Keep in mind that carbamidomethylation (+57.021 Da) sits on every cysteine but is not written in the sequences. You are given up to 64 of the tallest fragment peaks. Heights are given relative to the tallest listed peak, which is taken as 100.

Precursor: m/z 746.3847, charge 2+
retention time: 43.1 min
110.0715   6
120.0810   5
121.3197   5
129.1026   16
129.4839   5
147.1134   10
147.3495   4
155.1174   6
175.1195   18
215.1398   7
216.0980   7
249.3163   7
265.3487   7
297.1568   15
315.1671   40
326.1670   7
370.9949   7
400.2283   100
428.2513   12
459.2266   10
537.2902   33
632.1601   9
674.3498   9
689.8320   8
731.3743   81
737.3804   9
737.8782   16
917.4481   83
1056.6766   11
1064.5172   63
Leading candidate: LSNLFWGHHPQR [99%]
PTMs: none
Theoretical neutral mass: 1490.7531 Da
Precursor error: +1.2 ppm
Explained intensity: 81%
Bonds covered: 8 of 11
Taxon: Homo sapiens
Observed mass: 1490.755 Da
Matched peaks: [(110.0715, "imm. H"), (120.0810, "imm. F"), (175.1195, "y1"), (297.1568, "b3-H2O"), (315.1671, "b3"), (400.2283, "y3"), (428.2513, "b4"), (459.2266, "y7++"), (537.2902, "y4"), (674.3498, "y5"), (731.3743, "y6"), (737.3804, "prec-H2O++"), (737.8782, "prec-NH3++"), (917.4481, "y7"), (1064.5172, "y8")]

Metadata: The origin of the sample is Homo sapiens. Fragmentation: HCD.